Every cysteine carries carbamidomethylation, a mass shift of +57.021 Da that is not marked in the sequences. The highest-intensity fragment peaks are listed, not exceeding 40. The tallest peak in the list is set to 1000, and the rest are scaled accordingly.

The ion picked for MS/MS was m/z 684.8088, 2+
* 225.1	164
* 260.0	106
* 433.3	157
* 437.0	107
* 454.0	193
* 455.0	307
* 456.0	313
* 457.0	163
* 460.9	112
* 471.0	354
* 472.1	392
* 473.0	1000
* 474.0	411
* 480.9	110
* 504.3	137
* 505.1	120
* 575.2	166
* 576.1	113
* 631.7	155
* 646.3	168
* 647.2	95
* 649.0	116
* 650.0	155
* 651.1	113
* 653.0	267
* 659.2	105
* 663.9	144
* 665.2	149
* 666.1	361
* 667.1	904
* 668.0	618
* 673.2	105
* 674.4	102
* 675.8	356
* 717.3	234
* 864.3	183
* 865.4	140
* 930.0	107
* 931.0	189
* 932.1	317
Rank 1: FDELM(+15.99)AAAAEER (prob. 90%)
Molecular formula: C57H89N15O22S
Calculated monoisotopic mass: 1367.6027 Da
Mass error: +0.2 ppm
Matched intensity: 16%
Backbone bonds with an ion: 6 of 11
Stretches of unproven order: F1-L4, E10-R12
Identified fragments: y3 433.3 | y4 504.3 | y5 575.2 | y6 646.3 | y7 717.3 | y8 864.3 | b4 505.1 | prec-H2O++ 675.8

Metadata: Proteins were cut into peptides with trypsin. The peptide ions were fragmented by CID. Fragment tolerance: 0.5 m/z.